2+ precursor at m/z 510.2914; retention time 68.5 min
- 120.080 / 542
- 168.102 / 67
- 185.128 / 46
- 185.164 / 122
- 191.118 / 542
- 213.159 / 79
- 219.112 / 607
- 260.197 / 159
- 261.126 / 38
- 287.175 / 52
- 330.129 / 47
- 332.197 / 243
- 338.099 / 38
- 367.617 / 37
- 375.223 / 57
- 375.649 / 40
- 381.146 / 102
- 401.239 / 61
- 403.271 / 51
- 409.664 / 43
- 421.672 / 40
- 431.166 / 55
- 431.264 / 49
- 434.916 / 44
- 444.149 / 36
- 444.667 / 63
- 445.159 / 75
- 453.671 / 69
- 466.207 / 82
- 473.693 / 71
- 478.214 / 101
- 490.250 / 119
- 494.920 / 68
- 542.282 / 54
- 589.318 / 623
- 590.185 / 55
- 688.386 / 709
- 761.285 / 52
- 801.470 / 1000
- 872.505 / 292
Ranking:
1. FALVVDDLK	99%
Modified residues: none | Molecular formula: C48H78N10O14 | Theoretical neutral mass: 1018.5699 Da | Mass error: -1.6 ppm | Intensity explained: 81% | Bonds covered: 7 of 8 | Order not shown by the fragments: L8-K9
Annotation:
801.470 y7
688.386 y6
589.318 y5
219.112 b2
120.080 F immonium
191.118 a2
872.505 y8
332.197 b3
260.197 y2
185.164 int. LV-28
490.250 y4
213.159 int. LV
401.239 y7^2+
375.223 y3
403.271 a4
431.264 b4
330.129 int. VDD
185.128 int. AL

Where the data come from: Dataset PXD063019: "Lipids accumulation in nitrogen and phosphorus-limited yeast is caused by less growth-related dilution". Species listed for the study: Yarrowia lipolytica and Rhodotorula toruloides. Sample details: strain: IFO0880; material: cells; method: label-free data-dependent acquisition, Orbitrap Fusion Lumos. The protease here was trypsin. Fragmented by HCD.